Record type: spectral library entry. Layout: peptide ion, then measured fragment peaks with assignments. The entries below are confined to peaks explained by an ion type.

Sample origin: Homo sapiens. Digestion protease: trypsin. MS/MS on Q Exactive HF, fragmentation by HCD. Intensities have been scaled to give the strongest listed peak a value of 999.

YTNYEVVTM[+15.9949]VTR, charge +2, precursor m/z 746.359
136.075 999 immonium Y
175.118 346 y1
237.123 294 a2
247.107 171 b2-18
265.118 199 b2
361.149 207 b3-18
379.160 200 b3
407.156 119 internal NYE
559.320 136 y5-64
623.317 238 y5
658.386 330 y6-64
722.384 355 y6
757.455 365 y7-64
821.453 336 y7
886.495 392 y8-64
950.494 384 y8
1049.562 208 y9-64
1113.557 141 y9
1163.603 188 y10-64
1227.608 103 y10
Certainty: 0.99

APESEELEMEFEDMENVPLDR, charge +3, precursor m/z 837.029
120.081 698 immonium F
141.102 64 a2
175.119 319 y1
201.124 74 internal LD-28
227.103 82 internal PE
229.118 63 internal LD
244.092 101 internal EN
245.077 64 internal ED
250.646 65 y4(2+)
261.091 112 internal EM
277.119 86 internal EF
392.145 88 internal FED
483.256 82 y4-17
500.282 999 y4
572.222 67 internal PESEE
599.351 138 y5
685.304 65 internal PESEEL
713.393 261 y6
842.437 253 y7
885.380 235 b8
973.477 143 y8
1016.423 114 b9
1088.504 170 y9
1145.464 170 b10
1217.550 78 y10
1536.607 76 b13
Certainty: 0.99

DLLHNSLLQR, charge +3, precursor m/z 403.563
175.119 714 y1
201.123 999 a2
229.118 114 b2
286.151 115 y2-17
303.177 331 y2
416.261 764 y3
434.244 331 y7(2+)
616.377 114 y5
680.334 141 b6
730.419 453 y6
Certainty: 0.99